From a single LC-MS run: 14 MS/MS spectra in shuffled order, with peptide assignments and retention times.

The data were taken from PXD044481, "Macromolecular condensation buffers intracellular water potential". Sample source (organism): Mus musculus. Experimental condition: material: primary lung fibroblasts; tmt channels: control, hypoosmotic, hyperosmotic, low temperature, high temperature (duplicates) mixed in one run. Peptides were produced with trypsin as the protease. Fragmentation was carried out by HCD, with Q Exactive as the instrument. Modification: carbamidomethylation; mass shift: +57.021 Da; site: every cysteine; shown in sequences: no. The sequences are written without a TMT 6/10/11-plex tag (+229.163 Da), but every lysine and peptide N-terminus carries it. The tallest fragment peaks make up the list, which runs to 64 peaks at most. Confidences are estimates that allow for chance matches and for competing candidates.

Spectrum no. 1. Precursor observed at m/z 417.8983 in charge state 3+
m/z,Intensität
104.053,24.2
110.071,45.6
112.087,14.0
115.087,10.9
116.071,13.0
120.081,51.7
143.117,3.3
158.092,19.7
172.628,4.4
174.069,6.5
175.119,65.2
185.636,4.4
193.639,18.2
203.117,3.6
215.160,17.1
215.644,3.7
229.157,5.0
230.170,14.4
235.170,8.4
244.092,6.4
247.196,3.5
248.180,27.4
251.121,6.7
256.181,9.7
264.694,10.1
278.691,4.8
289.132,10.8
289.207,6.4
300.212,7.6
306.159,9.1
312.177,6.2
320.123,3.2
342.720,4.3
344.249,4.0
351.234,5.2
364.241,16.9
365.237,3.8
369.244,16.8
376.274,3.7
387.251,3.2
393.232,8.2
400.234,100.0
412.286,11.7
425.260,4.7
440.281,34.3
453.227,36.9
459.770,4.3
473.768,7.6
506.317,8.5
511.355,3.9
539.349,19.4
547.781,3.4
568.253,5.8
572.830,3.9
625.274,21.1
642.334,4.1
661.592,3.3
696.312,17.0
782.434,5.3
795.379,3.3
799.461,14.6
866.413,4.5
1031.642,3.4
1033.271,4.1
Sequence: RAVAGDFMR [secure, 99%]
Peak assignments: 400.234 is b6++, 175.119 is y1, 120.081 is imm F, 453.227 is y3, 440.281 is b2-NH3, 104.053 is imm M, 625.274 is y5, 158.092 is y1-NH3, 539.349 is b3-NH3, 193.639 is b1++, 696.312 is y6, 799.461 is b6, 230.170 is intact tag, 112.087 is imm R-NH3, 289.132 is y2-NH3, 306.159 is y2, 473.768 is b7++, 244.092 is internal-AGD, 568.253 is y4, 782.434 is b6-NH3, 229.157 is b2++, 278.691 is b3++, 866.413 is y8, 342.720 is b5++, 795.379 is y7, 320.123 is internal-GDF
Retention time: 62.7 min

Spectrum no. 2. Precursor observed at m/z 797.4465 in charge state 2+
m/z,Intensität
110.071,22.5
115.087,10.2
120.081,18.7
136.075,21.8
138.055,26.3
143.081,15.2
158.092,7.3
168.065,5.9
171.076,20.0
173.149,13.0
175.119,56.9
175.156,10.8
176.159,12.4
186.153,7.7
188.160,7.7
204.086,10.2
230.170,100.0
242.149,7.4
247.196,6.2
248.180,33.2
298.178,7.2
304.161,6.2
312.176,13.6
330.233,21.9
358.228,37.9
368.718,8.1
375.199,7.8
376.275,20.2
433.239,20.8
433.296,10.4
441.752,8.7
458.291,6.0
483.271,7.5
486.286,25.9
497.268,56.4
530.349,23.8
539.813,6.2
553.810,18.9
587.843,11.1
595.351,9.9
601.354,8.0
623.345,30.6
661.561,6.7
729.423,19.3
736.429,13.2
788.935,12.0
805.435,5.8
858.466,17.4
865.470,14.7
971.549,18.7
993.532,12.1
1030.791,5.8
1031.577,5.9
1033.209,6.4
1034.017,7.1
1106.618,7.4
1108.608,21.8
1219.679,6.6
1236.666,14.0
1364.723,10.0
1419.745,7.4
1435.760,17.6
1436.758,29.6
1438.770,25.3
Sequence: QQHIEQLLAER [secure, 99%]
Peak assignments: 230.170 is intact tag, 175.119 is y1, 497.268 is b6++, 358.228 is b1, 623.345 is b3, 486.286 is b2, 110.071 is imm H, 330.233 is a1, 1108.608 is y9, 433.239 is b5++, 729.423 is y6, 553.810 is b7++, 971.549 is y8, 858.466 is y7, 865.470 is b5, 1236.666 is y10, 736.429 is b4, 993.532 is b6, 788.935 is precursor-NH3++, 595.351 is a3, 375.199 is y3, 1106.618 is b7, 242.149 is internal-QL, 158.092 is y1-NH3, 304.161 is y2, 458.291 is a2
Retention time: 82.1 min

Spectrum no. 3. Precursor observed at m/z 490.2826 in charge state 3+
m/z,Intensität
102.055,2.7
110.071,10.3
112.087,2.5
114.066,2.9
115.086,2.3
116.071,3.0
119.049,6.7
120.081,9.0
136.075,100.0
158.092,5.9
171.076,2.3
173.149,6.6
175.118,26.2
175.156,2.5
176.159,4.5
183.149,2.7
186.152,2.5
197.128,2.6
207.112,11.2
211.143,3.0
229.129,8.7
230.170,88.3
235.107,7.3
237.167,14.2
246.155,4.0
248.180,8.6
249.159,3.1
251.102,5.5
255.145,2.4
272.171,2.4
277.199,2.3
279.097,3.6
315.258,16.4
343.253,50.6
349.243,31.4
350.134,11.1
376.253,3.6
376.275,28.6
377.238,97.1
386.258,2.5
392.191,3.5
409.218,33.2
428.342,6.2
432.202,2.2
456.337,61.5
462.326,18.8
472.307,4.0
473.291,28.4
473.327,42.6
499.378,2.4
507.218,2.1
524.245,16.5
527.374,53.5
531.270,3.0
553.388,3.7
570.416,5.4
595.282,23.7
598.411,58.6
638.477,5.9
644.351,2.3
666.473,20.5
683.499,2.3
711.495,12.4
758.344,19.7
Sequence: LIAAIYADYAR [secure, 99%]
Peak assignments: 136.075 is imm Y, 230.170 is intact tag, 456.337 is b2, 598.411 is b4, 527.374 is b3, 343.253 is b1, 409.218 is y3, 175.118 is y1, 595.282 is y5, 758.344 is y6, 524.245 is y4, 315.258 is a1, 711.495 is b5, 207.112 is internal-YA-CO, 350.134 is internal-YAD, 229.129 is y2-NH3, 235.107 is internal-YA, 428.342 is a2, 158.092 is y1-NH3, 251.102 is internal-DY-CO, 570.416 is a4, 246.155 is y2, 279.097 is internal-DY, 392.191 is y3-NH3, 112.087 is imm R-NH3, 499.378 is a3, 683.499 is a5, 507.218 is y4-NH3
Retention time: 141.6 min

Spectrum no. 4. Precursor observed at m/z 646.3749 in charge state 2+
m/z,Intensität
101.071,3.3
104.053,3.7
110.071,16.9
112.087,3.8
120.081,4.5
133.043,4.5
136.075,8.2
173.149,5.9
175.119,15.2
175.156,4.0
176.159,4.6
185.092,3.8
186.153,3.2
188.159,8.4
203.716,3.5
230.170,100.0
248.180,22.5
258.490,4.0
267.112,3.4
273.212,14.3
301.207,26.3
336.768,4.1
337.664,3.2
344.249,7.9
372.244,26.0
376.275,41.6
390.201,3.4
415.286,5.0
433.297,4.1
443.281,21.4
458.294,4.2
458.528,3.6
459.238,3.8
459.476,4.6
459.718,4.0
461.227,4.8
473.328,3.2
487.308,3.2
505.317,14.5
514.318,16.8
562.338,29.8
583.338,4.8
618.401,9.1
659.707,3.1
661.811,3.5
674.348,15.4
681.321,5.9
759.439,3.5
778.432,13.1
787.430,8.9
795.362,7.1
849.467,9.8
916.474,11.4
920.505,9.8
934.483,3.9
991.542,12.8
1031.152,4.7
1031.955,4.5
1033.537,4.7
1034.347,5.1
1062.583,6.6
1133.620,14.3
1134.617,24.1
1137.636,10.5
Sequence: AAAACLEK [secure, 99%]
Peak assignments: 230.170 is intact tag, 376.275 is y1, 301.207 is b1, 372.244 is b2, 443.281 is b3, 514.318 is b4, 674.348 is b5, 505.317 is y2, 273.212 is a1, 778.432 is y4, 991.542 is y7, 916.474 is b7, 920.505 is y6, 849.467 is y5, 618.401 is y3, 787.430 is b6, 344.249 is a2, 415.286 is a3, 133.043 is imm C(cam), 759.439 is a6, 487.308 is y2-H2O
Retention time: 64.9 min

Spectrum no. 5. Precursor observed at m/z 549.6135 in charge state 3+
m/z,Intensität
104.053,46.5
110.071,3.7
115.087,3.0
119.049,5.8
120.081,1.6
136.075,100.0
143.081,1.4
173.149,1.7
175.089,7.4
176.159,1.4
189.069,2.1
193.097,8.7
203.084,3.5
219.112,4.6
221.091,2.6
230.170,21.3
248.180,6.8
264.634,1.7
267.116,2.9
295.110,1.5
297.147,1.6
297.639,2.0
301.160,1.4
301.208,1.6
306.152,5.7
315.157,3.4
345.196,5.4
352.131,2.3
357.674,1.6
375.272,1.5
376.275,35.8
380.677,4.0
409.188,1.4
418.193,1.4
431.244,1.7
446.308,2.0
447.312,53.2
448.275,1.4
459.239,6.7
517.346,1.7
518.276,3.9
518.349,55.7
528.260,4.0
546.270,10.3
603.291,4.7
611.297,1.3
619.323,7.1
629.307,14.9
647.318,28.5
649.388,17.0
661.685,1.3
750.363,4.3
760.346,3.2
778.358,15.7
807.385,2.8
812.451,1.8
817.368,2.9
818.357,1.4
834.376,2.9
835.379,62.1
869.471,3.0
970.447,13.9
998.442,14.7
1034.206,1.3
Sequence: DNSTMGYMAAK [secure, 99%]
Peak assignments: 136.075 is imm Y, 835.379 is b6, 518.349 is y3, 447.312 is y2, 104.053 is imm M, 376.275 is y1, 647.318 is b4, 230.170 is intact tag, 649.388 is y4, 778.358 is b5, 629.307 is b4-H2O, 998.442 is b7, 970.447 is a7, 546.270 is b3, 193.097 is internal-GY-CO, 175.089 is internal-MA-CO, 619.323 is a4, 459.239 is b2, 345.196 is b1, 750.363 is a5, 528.260 is b3-H2O, 518.276 is a3, 203.084 is internal-MA, 760.346 is b5-H2O, 869.471 is y6, 115.087 is internal-AA-CO, 267.116 is internal-YM-CO, 817.368 is b6-H2O, 807.385 is a6, 221.091 is internal-GY, 352.131 is internal-MGY, 189.069 is internal-MG, 812.451 is y5, 431.244 is a2, 295.110 is internal-YM, 143.081 is internal-AA, 818.357 is b6-NH3
Retention time: 77.5 min

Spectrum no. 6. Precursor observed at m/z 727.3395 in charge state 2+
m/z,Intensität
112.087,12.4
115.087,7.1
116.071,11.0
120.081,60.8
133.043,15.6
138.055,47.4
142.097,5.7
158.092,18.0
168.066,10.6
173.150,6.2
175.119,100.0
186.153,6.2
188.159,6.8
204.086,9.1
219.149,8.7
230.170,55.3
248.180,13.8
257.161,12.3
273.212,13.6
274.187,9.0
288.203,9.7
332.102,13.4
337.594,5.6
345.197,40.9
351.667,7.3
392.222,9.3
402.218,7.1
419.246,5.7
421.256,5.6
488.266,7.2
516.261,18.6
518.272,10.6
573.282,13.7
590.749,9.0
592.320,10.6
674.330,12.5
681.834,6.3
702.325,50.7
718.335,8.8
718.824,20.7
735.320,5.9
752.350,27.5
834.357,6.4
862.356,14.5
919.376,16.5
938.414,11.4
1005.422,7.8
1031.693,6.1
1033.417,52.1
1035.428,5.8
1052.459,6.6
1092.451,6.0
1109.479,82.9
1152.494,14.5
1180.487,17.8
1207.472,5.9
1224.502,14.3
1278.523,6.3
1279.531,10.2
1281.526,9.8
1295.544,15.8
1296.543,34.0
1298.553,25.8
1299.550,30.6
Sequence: DGNGECGNFVR [secure, 99%]
Peak assignments: 175.119 is y1, 1109.479 is y10, 120.081 is imm F, 230.170 is intact tag, 1033.417 is b8, 702.325 is b5, 345.197 is b1, 752.350 is y6, 718.824 is precursor-NH3++, 516.261 is b3, 158.092 is y1-NH3, 1180.487 is b9, 919.376 is b7, 133.043 is imm C(cam), 862.356 is b6, 1152.494 is a9, 573.282 is b4, 332.102 is internal-CGN, 674.330 is a5, 112.087 is imm R-NH3, 257.161 is y2-NH3, 938.414 is y8, 518.272 is y4-NH3, 592.320 is y5, 274.187 is y2, 718.335 is precursor-H2O++, 1005.422 is a8, 488.266 is a3, 402.218 is b2, 1052.459 is y9, 834.357 is a6, 1092.451 is y10-NH3, 735.320 is y6-NH3, 1035.428 is y9-NH3, 421.256 is y3
Retention time: 47.9 min

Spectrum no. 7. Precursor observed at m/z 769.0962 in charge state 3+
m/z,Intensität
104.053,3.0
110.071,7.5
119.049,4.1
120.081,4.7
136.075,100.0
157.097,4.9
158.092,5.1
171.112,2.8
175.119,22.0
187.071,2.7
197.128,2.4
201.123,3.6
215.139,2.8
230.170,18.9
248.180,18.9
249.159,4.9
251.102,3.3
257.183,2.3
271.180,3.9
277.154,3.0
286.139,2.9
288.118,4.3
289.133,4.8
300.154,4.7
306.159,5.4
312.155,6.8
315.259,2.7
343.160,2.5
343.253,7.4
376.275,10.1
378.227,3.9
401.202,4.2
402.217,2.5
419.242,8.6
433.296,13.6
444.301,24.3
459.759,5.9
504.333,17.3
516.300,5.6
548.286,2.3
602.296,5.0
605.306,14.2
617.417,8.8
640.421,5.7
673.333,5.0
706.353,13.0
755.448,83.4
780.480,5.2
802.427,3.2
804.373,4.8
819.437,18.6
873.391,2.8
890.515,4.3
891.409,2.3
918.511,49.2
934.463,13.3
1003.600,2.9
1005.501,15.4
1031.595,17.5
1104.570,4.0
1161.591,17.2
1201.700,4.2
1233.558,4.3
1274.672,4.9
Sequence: LTPVDYLLGVADLTGELMR [secure, 99%]
Peak assignments: 136.075 is imm Y, 755.448 is b5, 918.511 is b6, 444.301 is b2, 175.119 is y1, 230.170 is intact tag, 819.437 is y7, 1031.595 is b7, 1161.591 is y11, 1005.501 is y9, 605.306 is y5, 934.463 is y8, 706.353 is y6, 419.242 is y3, 343.253 is b1, 312.155 is internal-PVD, 640.421 is b4, 306.159 is y2, 158.092 is y1-NH3, 157.097 is internal-GV, 1274.672 is y12, 249.159 is internal-YL-CO, 289.133 is y2-NH3, 300.154 is internal-ADL, 890.515 is a6, 288.118 is internal-TGE, 401.202 is internal-ADLT, 1201.700 is b9, 1104.570 is y10, 104.053 is imm M, 277.154 is internal-YL, 1003.600 is a7, 286.139 is internal-VAD, 215.139 is internal-LT, 171.112 is internal-LG, 187.071 is internal-AD, 315.259 is a1, 402.217 is y3-NH3, 343.160 is internal-GVAD, 197.128 is internal-PV, 548.286 is y4
Retention time: 152.6 min

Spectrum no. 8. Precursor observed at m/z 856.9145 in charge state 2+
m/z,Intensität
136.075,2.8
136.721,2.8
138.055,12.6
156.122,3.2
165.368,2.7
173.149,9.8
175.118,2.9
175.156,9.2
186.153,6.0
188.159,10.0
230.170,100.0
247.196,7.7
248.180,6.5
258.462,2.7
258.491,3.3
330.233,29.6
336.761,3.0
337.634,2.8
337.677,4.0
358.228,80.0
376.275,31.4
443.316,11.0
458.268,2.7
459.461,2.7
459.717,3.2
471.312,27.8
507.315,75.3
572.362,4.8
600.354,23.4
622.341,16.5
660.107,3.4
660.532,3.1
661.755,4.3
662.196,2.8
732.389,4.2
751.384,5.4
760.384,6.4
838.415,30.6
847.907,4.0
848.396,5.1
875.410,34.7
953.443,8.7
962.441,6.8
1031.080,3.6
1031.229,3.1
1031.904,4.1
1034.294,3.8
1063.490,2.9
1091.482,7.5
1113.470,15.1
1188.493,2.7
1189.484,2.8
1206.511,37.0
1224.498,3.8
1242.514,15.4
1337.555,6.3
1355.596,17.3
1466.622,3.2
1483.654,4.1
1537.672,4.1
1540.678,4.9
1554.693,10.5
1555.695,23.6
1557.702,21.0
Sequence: QIECDSEDMK [secure, 99%]
Peak assignments: 230.170 is intact tag, 358.228 is b1, 507.315 is y2, 1206.511 is b8, 875.410 is b5, 376.275 is y1, 838.415 is y5, 330.233 is a1, 471.312 is b2, 600.354 is b3, 1355.596 is y9, 622.341 is y3, 1242.514 is y8, 1113.470 is y7, 443.316 is a2, 953.443 is y6, 1091.482 is b7, 962.441 is b6, 760.384 is b4, 1337.555 is b9, 751.384 is y4, 848.396 is precursor-NH3++, 572.362 is a3, 732.389 is a4, 847.907 is precursor-H2O++, 1224.498 is y8-H2O, 1063.490 is a7, 1189.484 is b8-NH3, 1188.493 is b8-H2O
Retention time: 63.9 min

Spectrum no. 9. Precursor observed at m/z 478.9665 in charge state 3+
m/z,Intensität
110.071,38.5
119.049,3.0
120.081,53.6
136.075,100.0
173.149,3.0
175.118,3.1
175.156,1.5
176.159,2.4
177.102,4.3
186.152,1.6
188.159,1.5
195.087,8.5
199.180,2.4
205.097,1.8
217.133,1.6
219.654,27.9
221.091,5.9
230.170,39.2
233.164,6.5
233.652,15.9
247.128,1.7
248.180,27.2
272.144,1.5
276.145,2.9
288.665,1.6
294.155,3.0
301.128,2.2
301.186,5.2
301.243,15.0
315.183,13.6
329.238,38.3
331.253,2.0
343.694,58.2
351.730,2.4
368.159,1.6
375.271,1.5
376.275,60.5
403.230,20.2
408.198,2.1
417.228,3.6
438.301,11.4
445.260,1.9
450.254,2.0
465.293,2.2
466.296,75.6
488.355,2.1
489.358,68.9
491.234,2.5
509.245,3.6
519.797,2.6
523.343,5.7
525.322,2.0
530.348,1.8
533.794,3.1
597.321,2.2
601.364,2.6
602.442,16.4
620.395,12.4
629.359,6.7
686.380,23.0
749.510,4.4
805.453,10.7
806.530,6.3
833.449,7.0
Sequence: VHYGFILK [secure, 99%]
Peak assignments: 136.075 is imm Y, 466.296 is b2, 489.358 is y2, 376.275 is y1, 343.694 is b4++, 120.081 is imm F, 230.170 is intact tag, 110.071 is imm H, 329.238 is b1, 686.380 is b4, 602.442 is y3, 233.652 is b2++, 301.243 is a1, 315.183 is b3++, 438.301 is a2, 805.453 is a5, 833.449 is b5, 629.359 is b3, 806.530 is y5, 221.091 is internal-YG, 749.510 is y4, 177.102 is internal-GF-CO, 417.228 is b5++, 601.364 is a3, 301.128 is internal-HY, 205.097 is internal-GF, 368.159 is internal-YGF
Retention time: 109.0 min

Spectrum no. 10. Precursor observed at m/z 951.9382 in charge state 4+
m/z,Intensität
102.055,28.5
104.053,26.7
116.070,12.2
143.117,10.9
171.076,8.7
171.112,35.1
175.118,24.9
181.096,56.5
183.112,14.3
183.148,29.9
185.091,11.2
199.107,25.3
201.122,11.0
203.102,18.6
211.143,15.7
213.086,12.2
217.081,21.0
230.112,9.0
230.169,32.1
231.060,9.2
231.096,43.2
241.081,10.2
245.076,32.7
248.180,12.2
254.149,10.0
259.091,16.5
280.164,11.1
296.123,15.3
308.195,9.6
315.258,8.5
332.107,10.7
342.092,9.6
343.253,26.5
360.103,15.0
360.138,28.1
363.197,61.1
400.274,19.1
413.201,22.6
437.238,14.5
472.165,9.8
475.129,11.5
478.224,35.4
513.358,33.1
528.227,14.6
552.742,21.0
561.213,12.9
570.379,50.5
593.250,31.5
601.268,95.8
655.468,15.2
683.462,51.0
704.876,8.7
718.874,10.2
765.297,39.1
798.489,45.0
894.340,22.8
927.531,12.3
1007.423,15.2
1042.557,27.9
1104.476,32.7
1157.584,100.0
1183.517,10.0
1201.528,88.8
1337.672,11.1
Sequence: LGLGIDEDDPTVDDTSAAVTEEMPPLEGDDDTSR [secure, 99%]
Peak assignments: 1157.584 is b9, 601.268 is y11++, 1201.528 is y11, 363.197 is y3, 181.096 is internal-PT-H2O, 683.462 is b5, 570.379 is b4, 798.489 is b6, 231.096 is internal-TE, 765.297 is y7, 478.224 is y4, 171.112 is internal-GL, 513.358 is b3, 245.076 is internal-DE, 1104.476 is y10, 230.169 is intact tag, 593.250 is y5, 183.148 is internal-PL-CO, 102.055 is imm E, 360.138 is internal-TEE, 1042.557 is b8, 104.053 is imm M, 343.253 is b1, 199.107 is internal-PT, 175.118 is y1, 894.340 is y8, 413.201 is internal-DPTV, 217.081 is internal-DT, 552.742 is y10++, 400.274 is b2, 203.102 is internal-TE-CO, 259.091 is internal-EE, 211.143 is internal-PL, 655.468 is a5, 1007.423 is y9, 360.103 is internal-DED, 528.227 is internal-PTVDD, 437.238 is internal-PPLE, 183.112 is internal-TV-H2O, 927.531 is b7, 213.086 is internal-DP, 475.129 is internal-DEDD, 185.091 is internal-DP-CO, 1337.672 is b11-H2O, 201.122 is internal-TV, 143.117 is internal-GL-CO, 332.107 is internal-DDT, 241.081 is internal-EE-H2O, 1183.517 is y11-H2O, 308.195 is internal-PPL, 342.092 is internal-DED-H2O, 231.060 is internal-DD, 230.112 is internal-SAA, 315.258 is a1
Retention time: 138.8 min

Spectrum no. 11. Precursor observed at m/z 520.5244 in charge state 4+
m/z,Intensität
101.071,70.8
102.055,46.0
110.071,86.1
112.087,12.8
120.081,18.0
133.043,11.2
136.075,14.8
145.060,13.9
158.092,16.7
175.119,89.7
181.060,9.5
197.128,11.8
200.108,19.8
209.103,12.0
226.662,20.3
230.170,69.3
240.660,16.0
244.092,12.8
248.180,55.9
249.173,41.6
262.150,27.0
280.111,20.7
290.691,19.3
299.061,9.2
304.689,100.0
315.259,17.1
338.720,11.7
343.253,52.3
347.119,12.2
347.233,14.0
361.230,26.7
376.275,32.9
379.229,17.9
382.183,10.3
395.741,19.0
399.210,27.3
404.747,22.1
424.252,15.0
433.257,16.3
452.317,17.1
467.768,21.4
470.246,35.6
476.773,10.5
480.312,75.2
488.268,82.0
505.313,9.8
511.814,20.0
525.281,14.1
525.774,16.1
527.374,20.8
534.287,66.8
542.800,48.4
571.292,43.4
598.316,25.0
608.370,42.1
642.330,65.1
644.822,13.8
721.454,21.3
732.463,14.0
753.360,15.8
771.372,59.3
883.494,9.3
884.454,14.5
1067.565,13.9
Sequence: LHQLSGSDQLEATAHSR [secure, 99%]
Peak assignments: 304.689 is b3++, 175.119 is y1, 110.071 is imm H, 480.312 is b2, 101.071 is imm Q, 230.170 is intact tag, 534.287 is b8++, 642.330 is y6, 771.372 is y7, 343.253 is b1, 102.055 is imm E, 571.292 is y5, 608.370 is b3, 470.246 is y4, 399.210 is y3, 262.150 is y2, 361.230 is b4++, 598.316 is b9++, 404.747 is b5++, 467.768 is b7-H2O++, 721.454 is b4, 200.108 is y3++, 395.741 is b5-H2O++, 315.259 is a1, 452.317 is a2, 158.092 is y1-NH3, 433.257 is b6++, 525.774 is b8-NH3++, 240.660 is b2++, 753.360 is y7-H2O, 424.252 is b6-H2O++, 884.454 is y8, 525.281 is b8-H2O++, 145.060 is internal-SG, 1067.565 is b8, 112.087 is imm R-NH3, 244.092 is internal-DQ, 347.119 is internal-SGSD, 209.103 is internal-AH, 476.773 is b7++, 382.183 is y3-NH3
Retention time: 63.7 min

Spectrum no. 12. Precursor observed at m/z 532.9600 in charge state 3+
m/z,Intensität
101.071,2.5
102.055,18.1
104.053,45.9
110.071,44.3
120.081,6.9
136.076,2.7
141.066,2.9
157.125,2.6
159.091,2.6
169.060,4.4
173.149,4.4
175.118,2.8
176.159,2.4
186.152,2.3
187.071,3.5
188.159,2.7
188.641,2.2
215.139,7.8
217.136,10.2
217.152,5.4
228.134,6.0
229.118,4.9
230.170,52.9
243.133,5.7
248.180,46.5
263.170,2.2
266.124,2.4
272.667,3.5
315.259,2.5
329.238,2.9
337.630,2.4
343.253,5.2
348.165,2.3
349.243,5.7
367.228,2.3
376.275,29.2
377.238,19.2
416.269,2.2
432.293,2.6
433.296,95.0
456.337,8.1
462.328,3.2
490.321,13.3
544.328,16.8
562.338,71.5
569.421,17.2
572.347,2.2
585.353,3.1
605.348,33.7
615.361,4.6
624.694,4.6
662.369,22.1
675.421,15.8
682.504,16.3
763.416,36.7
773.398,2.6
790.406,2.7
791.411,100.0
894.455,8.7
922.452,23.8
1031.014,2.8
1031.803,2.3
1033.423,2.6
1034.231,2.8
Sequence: FIDGEMLEGK [secure, 99%]
Peak assignments: 791.411 is b5, 433.296 is y2, 562.338 is y3, 230.170 is intact tag, 104.053 is imm M, 763.416 is a5, 605.348 is b3, 376.275 is y1, 922.452 is b6, 662.369 is b4, 377.238 is b1, 102.055 is imm E, 544.328 is y3-H2O, 675.421 is y4, 490.321 is b2, 894.455 is a6, 215.139 is internal-LE-CO, 120.081 is imm F, 349.243 is a1, 243.133 is internal-LE, 217.152 is y2++, 229.118 is internal-ID, 169.060 is internal-GE-H2O, 187.071 is internal-GE, 272.667 is y3-H2O++, 462.328 is a2, 773.398 is b5-H2O, 416.269 is y2-NH3, 188.641 is y1++
Retention time: 122.0 min

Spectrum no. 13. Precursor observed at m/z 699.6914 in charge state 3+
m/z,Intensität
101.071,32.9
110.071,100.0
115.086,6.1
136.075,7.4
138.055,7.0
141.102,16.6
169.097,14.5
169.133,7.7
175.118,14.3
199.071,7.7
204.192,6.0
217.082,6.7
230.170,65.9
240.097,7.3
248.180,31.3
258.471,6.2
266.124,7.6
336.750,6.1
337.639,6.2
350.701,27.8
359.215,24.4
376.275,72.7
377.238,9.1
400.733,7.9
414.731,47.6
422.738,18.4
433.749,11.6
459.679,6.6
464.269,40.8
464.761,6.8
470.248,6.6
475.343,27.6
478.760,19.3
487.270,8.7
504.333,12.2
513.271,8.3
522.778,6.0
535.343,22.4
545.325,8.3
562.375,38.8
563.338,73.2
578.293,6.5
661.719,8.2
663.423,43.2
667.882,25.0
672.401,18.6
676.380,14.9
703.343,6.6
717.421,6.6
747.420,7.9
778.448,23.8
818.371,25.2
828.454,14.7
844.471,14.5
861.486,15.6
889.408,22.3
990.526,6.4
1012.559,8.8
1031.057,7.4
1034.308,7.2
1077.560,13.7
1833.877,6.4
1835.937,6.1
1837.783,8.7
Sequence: FSVHQQSEM(ox)DTSVK [secure, 99%]
Peak assignments: 110.071 is imm H, 563.338 is b3, 376.275 is y1, 230.170 is intact tag, 414.731 is b5++, 663.423 is y4, 464.269 is b2, 562.375 is y3, 101.071 is imm Q, 350.701 is b4++, 475.343 is y2, 778.448 is y5, 535.343 is a3, 478.760 is b6++, 861.486 is y6-CH4SO, 828.454 is b5, 1077.560 is y8-CH4SO, 377.238 is b1, 513.271 is b7-H2O++, 545.325 is b3-H2O, 199.071 is internal-SE-H2O, 266.124 is internal-HQ, 217.082 is internal-SE, 470.248 is b6-NH3++, 990.526 is y7-CH4SO
Retention time: 65.7 min

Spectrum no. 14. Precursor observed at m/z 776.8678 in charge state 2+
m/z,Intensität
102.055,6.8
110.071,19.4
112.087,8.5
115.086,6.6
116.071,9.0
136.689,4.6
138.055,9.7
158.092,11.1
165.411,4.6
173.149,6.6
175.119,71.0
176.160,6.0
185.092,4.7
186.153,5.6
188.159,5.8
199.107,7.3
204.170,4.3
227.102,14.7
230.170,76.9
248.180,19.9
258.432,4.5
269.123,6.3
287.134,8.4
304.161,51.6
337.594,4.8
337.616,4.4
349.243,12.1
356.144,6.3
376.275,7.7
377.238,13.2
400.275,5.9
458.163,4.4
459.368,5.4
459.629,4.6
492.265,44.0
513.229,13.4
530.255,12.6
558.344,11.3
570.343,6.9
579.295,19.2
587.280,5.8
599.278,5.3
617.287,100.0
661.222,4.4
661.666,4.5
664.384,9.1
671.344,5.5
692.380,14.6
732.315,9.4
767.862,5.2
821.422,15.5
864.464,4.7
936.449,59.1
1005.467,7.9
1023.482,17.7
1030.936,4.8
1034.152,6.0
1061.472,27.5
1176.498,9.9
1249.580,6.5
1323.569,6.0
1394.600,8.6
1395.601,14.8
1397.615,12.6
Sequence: FDSLEDSPEER [secure, 99%]
Peak assignments: 617.287 is y5, 230.170 is intact tag, 175.119 is y1, 936.449 is b6, 304.161 is y2, 492.265 is b2, 1061.472 is y9, 579.295 is b3, 1023.482 is b7, 821.422 is b5, 227.102 is internal-PE, 692.380 is b4, 513.229 is y4-NH3, 377.238 is b1, 530.255 is y4, 349.243 is a1, 158.092 is y1-NH3, 1176.498 is y10, 732.315 is y6, 664.384 is a4, 112.087 is imm R-NH3, 287.134 is y2-NH3, 1005.467 is b7-H2O, 199.107 is internal-PE-CO, 102.055 is imm E, 1249.580 is b9, 356.144 is internal-PEE, 599.278 is y5-H2O, 767.862 is precursor-H2O++, 185.092 is internal-SP
Retention time: 78.2 min